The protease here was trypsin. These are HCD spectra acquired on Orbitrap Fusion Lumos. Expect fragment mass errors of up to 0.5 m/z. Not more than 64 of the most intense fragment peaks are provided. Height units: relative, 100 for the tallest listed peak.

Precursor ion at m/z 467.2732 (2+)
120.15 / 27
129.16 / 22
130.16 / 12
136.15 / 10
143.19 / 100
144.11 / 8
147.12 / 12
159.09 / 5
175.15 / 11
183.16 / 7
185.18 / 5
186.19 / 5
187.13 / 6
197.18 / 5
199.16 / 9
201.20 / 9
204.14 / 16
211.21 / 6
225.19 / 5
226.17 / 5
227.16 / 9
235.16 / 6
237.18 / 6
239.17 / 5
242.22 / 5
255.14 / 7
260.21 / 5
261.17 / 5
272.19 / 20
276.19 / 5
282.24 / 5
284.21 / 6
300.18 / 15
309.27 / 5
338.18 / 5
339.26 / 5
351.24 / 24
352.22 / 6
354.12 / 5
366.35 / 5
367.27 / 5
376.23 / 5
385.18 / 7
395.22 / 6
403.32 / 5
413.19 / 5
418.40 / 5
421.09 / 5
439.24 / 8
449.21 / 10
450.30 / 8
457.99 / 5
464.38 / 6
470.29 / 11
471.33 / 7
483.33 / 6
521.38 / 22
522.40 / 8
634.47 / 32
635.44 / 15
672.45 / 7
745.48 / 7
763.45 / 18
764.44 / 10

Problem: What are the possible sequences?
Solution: (cam)-IEIGLFGK (85%)

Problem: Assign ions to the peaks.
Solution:
147.12	y1
204.14	y2
351.24	y3
464.38	y4
521.38	y5
634.47	y6
763.45	y7
300.18	b2
413.19	b3
470.29	b4
129.16	y1-H2O
186.19	y2-H2O
187.13	y2-NH3
745.48	y7-H2O
282.24	b2-H2O
395.22	b3-H2O
143.19	a1
272.19	a2
385.18	a3
120.15	F immonium
352.22	y3 M+1
522.40	y5 M+1
635.44	y6 M+1
764.44	y7 M+1

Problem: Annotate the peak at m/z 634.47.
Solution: The ion observed at m/z 634.47 is y6. It represents the last 6 residues (IGLFGK), charge 1+.

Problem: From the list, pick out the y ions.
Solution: y1, y2, y3, y4, y5, y6 and y7.